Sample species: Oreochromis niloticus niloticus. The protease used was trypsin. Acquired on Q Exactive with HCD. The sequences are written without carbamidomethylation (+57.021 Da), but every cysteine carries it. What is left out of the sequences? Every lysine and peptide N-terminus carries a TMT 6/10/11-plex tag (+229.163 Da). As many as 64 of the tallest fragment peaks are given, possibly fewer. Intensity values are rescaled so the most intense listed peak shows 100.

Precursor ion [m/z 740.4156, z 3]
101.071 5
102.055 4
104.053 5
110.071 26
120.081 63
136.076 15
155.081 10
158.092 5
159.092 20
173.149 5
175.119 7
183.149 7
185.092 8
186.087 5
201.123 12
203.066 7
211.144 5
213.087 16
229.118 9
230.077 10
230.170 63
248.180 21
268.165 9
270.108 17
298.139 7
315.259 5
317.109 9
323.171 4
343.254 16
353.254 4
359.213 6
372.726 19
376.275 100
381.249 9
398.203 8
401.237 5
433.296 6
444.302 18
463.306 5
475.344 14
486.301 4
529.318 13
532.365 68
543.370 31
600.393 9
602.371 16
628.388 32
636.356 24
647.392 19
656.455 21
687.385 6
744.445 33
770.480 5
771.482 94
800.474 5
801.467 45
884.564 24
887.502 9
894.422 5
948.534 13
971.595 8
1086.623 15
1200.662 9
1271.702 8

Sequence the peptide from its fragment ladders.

The neutral mass is 2218.225 Da for the 3+ precursor at m/z 740.4156.

y ladder, read from the C-terminal end, beginning with water plus a proton (19.018):
y1 376.275: +357.257 = K(+229.16)
y2 475.344: +99.069 = V
y3 532.365: +57.021 = G
y4 647.392: +115.027 = D
y5 744.445: +97.053 = P
y6 801.467: +57.022 = G
y7 948.534: +147.067 = F
Final y -> MH+: 1270.70 = residues left unassigned

b series, read from the N-terminus, starting from a proton (1.007):
b1 343.254: +342.247 = L/I with the terminal +229.16
b2 444.302: +101.048 = T
b3 543.370: +99.068 = V
b4 656.455: +113.085 = L/I
b5 771.482: +115.027 = D
b6 884.564: +113.082 = L/I
b7 971.595: +87.031 = S
b8 1086.623: +115.028 = D
b9 1200.662: +114.039 = N
b10 1271.702: +71.040 = A

We match the spectrum to LTVLDLSDNAFGPDGVK, calculated mass 2218.225 Da. Note that the steps do not separate L from I.

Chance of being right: 99%
Annotated peaks: 376.275 = y1+, 475.344 = y2+, 532.365 = y3+, 647.392 = y4+, 744.445 = y5+, 372.726 = y5++, 801.467 = y6+, 401.237 = y6++, 948.534 = y7+, 343.254 = b1+, 444.302 = b2+, 543.370 = b3+, 656.455 = b4+, 771.482 = b5+, 884.564 = b6+, 971.595 = b7+, 1086.623 = b8+, 1200.662 = b9+, 1271.702 = b10+, 315.259 = a1+, 155.081 = int GP, 158.092 = int NA-CO, 185.092 = int PD-CO, 186.087 = int NA, 201.123 = int TV, 203.066 = int SD, 213.087 = int PD, 229.118 = int LD, 230.077 = int DN, 270.108 = int GPD, 317.109 = int SDN, 120.081 = Imm-F, 230.170 = cleaved tag